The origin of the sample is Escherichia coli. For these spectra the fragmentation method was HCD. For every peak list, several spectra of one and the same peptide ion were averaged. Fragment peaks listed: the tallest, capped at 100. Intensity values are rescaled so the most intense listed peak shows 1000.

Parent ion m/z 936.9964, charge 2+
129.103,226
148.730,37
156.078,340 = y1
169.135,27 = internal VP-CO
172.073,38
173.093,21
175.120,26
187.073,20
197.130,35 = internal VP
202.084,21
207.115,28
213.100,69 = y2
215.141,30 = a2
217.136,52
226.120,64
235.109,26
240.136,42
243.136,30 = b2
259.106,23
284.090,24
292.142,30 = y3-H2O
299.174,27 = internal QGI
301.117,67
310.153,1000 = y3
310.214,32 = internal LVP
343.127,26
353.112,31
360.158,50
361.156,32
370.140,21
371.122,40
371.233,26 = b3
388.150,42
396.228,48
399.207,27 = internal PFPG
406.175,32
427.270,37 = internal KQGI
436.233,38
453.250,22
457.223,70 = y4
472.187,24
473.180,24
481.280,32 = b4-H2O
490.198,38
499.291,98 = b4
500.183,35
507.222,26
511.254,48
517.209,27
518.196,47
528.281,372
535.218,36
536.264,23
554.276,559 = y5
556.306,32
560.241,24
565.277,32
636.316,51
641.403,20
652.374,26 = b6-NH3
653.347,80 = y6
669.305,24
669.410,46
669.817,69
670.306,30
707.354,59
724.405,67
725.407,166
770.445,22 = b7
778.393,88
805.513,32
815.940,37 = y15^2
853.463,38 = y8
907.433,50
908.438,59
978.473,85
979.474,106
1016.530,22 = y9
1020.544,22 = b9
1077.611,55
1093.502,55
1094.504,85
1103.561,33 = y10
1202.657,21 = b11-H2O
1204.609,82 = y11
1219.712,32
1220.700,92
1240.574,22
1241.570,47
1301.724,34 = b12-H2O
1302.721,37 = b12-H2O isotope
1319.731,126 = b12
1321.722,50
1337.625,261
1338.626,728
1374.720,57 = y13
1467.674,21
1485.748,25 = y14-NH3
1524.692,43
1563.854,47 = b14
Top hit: LEKQGITSYSLVPFPGH
ID confidence: confident, 99%
Formula: C87H133N21O25
Share of listed intensity explained: 42%
Bond coverage: 13 of 16
Order not fixed by the main ion series: L1-E2, G5-I6, S10-L11